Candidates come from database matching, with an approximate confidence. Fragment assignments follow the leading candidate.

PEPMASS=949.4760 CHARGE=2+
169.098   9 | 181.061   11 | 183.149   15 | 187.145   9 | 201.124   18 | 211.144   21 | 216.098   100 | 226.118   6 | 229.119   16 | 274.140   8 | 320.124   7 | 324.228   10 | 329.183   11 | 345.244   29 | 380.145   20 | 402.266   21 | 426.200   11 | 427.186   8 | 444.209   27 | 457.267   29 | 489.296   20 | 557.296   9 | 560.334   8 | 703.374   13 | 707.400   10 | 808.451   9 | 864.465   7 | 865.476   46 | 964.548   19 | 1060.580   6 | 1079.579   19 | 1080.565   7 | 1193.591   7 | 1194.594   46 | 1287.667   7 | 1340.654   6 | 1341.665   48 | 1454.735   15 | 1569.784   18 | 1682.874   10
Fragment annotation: 216.10 b2, 1341.67 y13, 1194.59 y12, 865.48 y9, 345.24 y3, 444.21 b4, 402.27 y4, 489.30 y5, 964.55 y10, 1079.58 y11, 1569.78 y15, 201.12 int LD-CO, 229.12 int LD, 1454.74 y14, 426.20 b4-H2O, 329.18 b3, 707.40 y7, 1682.87 y16, 557.30 b5, 808.45 y8, 560.33 y6, 427.19 b4-NH3
Best candidate: SQLDLFDDVGTFASGPPK(+4.03)
Assignment confidence: near certain, 99%
Modifications: a SILAC label on K18 | Calculated mass: 1896.9407 Da | Precursor error: -1.7 ppm | Bonds covered: 14 of 17 | Order taken from the database: S1-Q2, P16-K18

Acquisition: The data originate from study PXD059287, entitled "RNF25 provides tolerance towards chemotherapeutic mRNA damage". Source species: Homo sapiens. The study asks how cells tolerate RNA damage caused by the chemotherapeutic nucleoside analogue azacytidine, and identifies RNF25 as a resistance factor and GCN1/GCN2 as mediators of the integrated stress response. Triple-SILAC-labelled HAP1 cells of different genotypes (control AAVS, RNF25, GCN1 or GCN2 knockout) were treated with cytidine or azacytidine for 4 hours. Labels were pooled, and ubiquitylome (diGly) and phosphoproteome enrichments were analysed. SILAC HAP1 lysates (RIPA, 500 mM NaCl, sonication) pooled 1:1:1, acetone precipitated, trypsin digested; diGly antibody or TiO2 enrichment, SCX fractionation, StageTips; nanoLC C18 55 cm, DDA top15 HCD on Orbitrap. Cleaved with trypsin. Acquisition details: instrument Q Exactive Plus, fragmentation HCD.